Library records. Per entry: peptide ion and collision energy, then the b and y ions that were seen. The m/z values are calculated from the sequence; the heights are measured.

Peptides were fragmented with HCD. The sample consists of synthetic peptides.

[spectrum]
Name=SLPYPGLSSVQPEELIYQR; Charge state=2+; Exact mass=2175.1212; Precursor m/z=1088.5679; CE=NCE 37
ProductMz, Rel. Int., label
175.119, 17, y1
201.123, 17, b2
298.176, 16, b3
303.178, 7, y2
461.239, 1, b4
466.241, 20, y3
579.325, 11, y4
615.314, 3, b6
692.409, 19, y5
821.452, 14, y6
858.452, 5, y15^2+
950.494, 5, y7
1047.547, 100, y8
1175.605, 31, y9
1274.674, 16, y10
1361.706, 20, y11
1448.738, 30, y12
1561.822, 4, y13
1618.844, 7, y14
1715.896, 32, y15
1878.960, 2, y16

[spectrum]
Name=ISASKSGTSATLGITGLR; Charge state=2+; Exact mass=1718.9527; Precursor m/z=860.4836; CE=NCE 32
ProductMz, Rel. Int., label
175.119, 26, y1
201.123, 13, b2
272.160, 7, b3
288.203, 2, y2
345.224, 6, y3
359.193, 13, b4
446.272, 10, y4
487.287, 10, b5
559.356, 3, y5
574.320, 16, b6
616.378, 20, y6
631.341, 4, b7
681.391, 16, y14^2+
724.907, 16, y15^2+
729.462, 12, y7
732.389, 4, b8
760.426, 12, y16^2+
803.942, 19, y17^2+
830.509, 19, y8
901.547, 18, y9
988.579, 36, y10
1089.626, 17, y11
1146.648, 53, y12
1233.680, 100, y13
1361.775, 11, y14
1519.844, 3, y16

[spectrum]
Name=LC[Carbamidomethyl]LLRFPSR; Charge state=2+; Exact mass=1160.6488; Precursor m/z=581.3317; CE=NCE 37
ProductMz, Rel. Int., label
175.119, 89, y1
262.151, 5, y2
274.122, 100, b2
328.699, 2, b5^2+
331.690, 5, y5^2+
359.204, 34, y3
387.206, 37, b3
388.232, 9, y6^2+
402.233, 2, b6^2+
444.774, 19, y7^2+
500.290, 4, b4
506.272, 55, y4
524.790, 21, y8^2+
656.391, 26, b5
662.373, 4, y5
775.457, 16, y6
803.460, 11, b6
888.541, 6, y7
987.544, 21, b8
1048.572, 2, y8

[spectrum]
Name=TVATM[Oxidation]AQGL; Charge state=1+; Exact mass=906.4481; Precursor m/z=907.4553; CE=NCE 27
ProductMz, Rel. Int., label
201.123, 7, b2
272.160, 9, b3
317.182, 28, y3
373.208, 22, b4
388.219, 21, y4
520.244, 57, b5
535.254, 58, y5
591.281, 76, b6
636.302, 82, y6
707.339, 82, y7
719.339, 100, b7
776.361, 43, b8
806.408, 3, y8

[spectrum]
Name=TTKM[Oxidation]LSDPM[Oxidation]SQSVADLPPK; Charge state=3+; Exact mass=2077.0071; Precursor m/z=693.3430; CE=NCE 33
ProductMz, Rel. Int., label
147.113, 9, y1
171.113, 1, y3^2+
203.103, 4, b2
244.166, 19, y2
331.198, 4, b3
341.218, 100, y3
445.718, 10, b8^2+
454.302, 27, y4
478.233, 5, b4
519.236, 3, b9^2+
569.329, 2, y5
591.317, 10, b5
640.366, 19, y6
643.326, 18, y12^2+
678.349, 5, b6
739.435, 12, y7
793.376, 31, b7
826.467, 30, y8
938.463, 2, y17^2+
954.525, 7, y9
1041.557, 17, y10

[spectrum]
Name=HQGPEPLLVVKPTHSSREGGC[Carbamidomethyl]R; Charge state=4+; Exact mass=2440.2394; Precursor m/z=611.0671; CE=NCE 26
ProductMz, Rel. Int., label
266.125, 17, b2
622.283, 67, y11^2+
686.331, 17, y12^2+
726.048, 100, y20^3+
735.865, 33, y13^2+
768.734, 33, y21^3+
785.399, 33, y14^2+

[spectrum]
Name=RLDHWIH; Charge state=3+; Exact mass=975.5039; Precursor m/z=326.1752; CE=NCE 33
ProductMz, Rel. Int., label
156.077, 100, y1
261.643, 4, b4^2+
269.161, 13, y2
270.192, 10, b2
296.653, 4, y4^2+
354.682, 3, b5^2+
385.219, 79, b3
455.240, 3, y3
522.278, 25, b4